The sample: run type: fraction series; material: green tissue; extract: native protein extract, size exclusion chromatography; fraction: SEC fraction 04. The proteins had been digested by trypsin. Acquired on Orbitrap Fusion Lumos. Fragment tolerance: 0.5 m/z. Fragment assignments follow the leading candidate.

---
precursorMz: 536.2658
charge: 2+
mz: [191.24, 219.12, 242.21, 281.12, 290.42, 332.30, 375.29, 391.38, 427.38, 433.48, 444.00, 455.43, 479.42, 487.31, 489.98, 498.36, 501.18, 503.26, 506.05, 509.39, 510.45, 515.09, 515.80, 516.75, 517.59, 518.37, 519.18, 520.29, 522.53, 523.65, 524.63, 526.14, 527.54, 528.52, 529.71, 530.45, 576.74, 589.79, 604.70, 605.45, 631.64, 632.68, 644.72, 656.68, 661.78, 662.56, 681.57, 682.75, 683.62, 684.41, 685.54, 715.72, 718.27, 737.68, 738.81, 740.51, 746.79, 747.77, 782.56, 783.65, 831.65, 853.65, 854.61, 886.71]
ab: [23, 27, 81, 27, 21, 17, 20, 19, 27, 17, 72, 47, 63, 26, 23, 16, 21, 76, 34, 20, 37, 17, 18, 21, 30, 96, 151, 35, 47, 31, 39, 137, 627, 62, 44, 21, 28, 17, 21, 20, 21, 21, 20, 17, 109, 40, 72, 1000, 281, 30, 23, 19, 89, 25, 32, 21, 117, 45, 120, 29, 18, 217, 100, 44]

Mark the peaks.
518.37: y4; 681.57: y5 +Y; 782.56: y6 +T; 853.65: y7 +A; 427.38: y7^2; 290.42: b3 +AFA; 391.38: b4 +T; 740.51: b6 +YW; 854.61: b7 +N; 191.24: a2; 527.54: precursor-H2O^2; 783.65: y6 M+1

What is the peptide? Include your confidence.
AFATYWNAK
Confidence in the match: secure

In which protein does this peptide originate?
Alpha-1,4 glucan phosphorylase (PHS1, D8SZZ5), residues 632 to 640.

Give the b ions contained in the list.
b3, b4, b6 and b7.